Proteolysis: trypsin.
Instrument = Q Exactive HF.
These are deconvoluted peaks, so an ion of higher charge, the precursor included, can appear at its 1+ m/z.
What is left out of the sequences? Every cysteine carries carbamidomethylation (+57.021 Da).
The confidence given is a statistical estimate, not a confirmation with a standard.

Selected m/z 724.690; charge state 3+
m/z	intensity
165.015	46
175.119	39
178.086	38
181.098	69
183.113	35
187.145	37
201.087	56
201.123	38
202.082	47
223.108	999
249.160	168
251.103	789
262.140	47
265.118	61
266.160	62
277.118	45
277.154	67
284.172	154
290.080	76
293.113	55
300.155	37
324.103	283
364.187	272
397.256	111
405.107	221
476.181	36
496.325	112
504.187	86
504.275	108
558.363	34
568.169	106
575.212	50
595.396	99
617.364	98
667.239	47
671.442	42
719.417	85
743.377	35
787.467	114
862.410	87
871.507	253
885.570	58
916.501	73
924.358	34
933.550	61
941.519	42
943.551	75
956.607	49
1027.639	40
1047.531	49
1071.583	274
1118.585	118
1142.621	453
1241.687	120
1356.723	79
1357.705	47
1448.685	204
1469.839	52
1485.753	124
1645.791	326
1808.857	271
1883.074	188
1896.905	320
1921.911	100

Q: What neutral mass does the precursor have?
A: Applying (m/z − 1.00728) × 3 yields 2171.048 Da.

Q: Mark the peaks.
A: y2 +HK (284.172); y3 +L (397.256); y4 +V (496.325); y5 +V (595.396); y7 +FE (871.507); y9 +EA (1071.583); y10 +A (1142.621); y11 +V (1241.687); y12 +D (1356.723); y13 +E (1485.753); y13++ (743.377); y14 +C (1645.791); y15 +Y (1808.857); b2 +SY (251.103); b3 +L (364.187); y2-H2O (266.160); a2 (223.108); int. AE (201.087); int. YL-CO (249.160); int. FE (277.118); int. YL (277.154); int. CE (290.080); int. VAE (300.155); int. YC (324.103); int. CED (405.107); int. YCED (568.169)

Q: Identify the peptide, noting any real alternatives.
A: SYLYCEDVAEAFEVVLHK
Confidence: highly likely

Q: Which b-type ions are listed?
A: b2 and b3.

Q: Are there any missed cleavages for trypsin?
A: Missed sites: 0.

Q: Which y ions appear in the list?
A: y2, y3, y4, y5, y7, y9, y10, y11, y12, y13, y14 and y15.

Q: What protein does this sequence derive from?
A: Trifunctional UDP-glucose 4,6-dehydratase/UDP-4-keto-6-deoxy-D-glucose 3,5-epimerase/UDP-4-keto-L-rhamnose-reductase RHM1 (RHM1, Q9SYM5), residues 224 to 241 (not unique: other genes encoding it, 4).